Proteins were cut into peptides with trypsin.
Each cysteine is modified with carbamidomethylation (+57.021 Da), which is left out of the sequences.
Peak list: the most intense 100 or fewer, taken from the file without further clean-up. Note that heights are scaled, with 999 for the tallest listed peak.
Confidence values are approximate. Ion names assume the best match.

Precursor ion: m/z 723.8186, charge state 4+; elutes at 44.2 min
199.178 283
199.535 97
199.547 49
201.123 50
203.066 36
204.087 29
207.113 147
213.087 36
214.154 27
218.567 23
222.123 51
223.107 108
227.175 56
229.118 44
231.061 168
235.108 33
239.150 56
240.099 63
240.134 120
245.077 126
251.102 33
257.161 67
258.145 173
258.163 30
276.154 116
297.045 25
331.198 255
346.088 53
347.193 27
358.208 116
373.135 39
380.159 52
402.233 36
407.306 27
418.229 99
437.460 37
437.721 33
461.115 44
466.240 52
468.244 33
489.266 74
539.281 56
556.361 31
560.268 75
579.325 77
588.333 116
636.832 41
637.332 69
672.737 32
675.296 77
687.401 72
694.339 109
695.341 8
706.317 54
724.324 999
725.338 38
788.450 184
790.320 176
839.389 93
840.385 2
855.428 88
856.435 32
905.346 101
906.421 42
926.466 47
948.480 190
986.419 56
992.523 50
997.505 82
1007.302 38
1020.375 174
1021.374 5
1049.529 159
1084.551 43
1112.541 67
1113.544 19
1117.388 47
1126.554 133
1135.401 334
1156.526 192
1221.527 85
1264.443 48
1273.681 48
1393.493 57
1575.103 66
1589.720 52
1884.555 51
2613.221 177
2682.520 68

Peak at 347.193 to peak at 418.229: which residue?
A residue mass of 71.037, that of alanine (A), matches the observed gap of 71.036.

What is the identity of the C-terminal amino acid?
K (lysine).

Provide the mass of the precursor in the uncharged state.
It is 2891.245 Da, since (m/z − 1.00728) × 4 gives that value.

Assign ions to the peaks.
b2-18 239.15, b2-17 240.13, b2 257.16, y2-18 258.15, y2 276.15, internal DDD 346.09, y3 347.19, b3 358.21, internal DEQ 373.14, y4 418.23, internal DDDD 461.12, b5 560.27, internal PIRPD 579.33, y11^2 636.83, b6 675.30, y6 694.34, y6 13C 695.34, b7 790.32, b8 905.35, y8 906.42, b9 1020.38, b9 13C 1021.37, b10-18 1117.39, b10 1135.40, b11 1264.44

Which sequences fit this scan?
KQTSDDDDDDEQIDPIRPDFEAAEK
P(correct): 0.99

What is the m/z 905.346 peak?
The ion observed at m/z 905.346 is b8. It represents the first 8 residues (KQTSDDDD), charge 1+.

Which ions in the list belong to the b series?
b2, b3, b5, b6, b7, b8, b9, b10 and b11.